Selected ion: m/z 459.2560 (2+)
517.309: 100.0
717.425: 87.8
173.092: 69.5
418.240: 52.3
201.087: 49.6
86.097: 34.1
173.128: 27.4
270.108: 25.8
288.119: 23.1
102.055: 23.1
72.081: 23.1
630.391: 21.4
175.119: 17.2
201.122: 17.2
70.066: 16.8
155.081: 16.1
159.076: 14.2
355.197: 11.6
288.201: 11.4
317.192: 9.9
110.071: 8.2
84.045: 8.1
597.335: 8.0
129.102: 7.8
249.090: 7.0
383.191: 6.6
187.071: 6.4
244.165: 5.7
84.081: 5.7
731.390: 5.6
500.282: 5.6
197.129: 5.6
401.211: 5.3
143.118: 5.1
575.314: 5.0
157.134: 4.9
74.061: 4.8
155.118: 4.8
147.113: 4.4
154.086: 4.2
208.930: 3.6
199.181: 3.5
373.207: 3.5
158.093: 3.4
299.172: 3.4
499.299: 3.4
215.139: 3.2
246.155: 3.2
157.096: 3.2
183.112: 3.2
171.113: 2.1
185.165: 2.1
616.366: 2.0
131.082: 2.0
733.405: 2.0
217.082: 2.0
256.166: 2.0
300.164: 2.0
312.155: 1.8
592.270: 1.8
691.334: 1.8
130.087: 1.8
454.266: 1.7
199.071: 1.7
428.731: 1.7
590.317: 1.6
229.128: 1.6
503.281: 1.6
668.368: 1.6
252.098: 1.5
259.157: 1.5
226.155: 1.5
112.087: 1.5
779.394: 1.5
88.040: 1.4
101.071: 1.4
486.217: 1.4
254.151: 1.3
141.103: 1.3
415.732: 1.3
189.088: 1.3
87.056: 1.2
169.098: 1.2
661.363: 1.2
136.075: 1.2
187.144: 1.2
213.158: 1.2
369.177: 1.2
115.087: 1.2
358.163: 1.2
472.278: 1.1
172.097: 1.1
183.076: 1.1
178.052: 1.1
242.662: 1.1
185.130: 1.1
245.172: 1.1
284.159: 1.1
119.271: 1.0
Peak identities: 175.119 (y1 +R), 246.155 (y2 +A), 317.192 (y3 +A), 418.240 (y4 +T), 517.309 (y5 +V), 259.157 (y5++), 630.391 (y6 +I), 717.425 (y7 +S), 201.087 (b2 +AE), 288.119 (b3 +S), 158.093 (y1-NH3), 229.128 (y2-NH3), 300.164 (y3-NH3), 401.211 (y4-NH3), 499.299 (y5-H2O), 500.282 (y5-NH3), 183.076 (b2-H2O), 270.108 (b3-H2O), 383.191 (b4-H2O), 173.092 (a2), 173.128 (internal SI-CO), 183.112 (internal SI-H2O), 185.165 (internal IV-CO), 189.088 (internal ES-CO), 199.071 (internal ES-H2O), 201.122 (internal SI), 213.158 (internal IV), 217.082 (internal ES), 72.081 (immonium V), 74.061 (immonium T), 84.045 (immonium E-H2O), 86.097 (immonium L/I), 102.055 (immonium E), 112.087 (immonium R-NH3)
Call: AESIVTAAR (prob. 99%)
Modifications: none
Intensity explained: 73%
Backbone bonds with an ion: 7 of 8
Protein's organism: Amycolatopsis mediterranei
Stretches of unproven order: A1-E2

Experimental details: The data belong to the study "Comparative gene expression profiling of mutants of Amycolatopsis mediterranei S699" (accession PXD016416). The sample originates from Amycolatopsis mediterranei S699. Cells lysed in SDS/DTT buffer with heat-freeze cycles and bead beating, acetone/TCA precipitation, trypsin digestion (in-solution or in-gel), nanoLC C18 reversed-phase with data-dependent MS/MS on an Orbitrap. Sample details: material: cells. The digesting enzyme was trypsin. Tandem mass spectra were obtained on Q Exactive.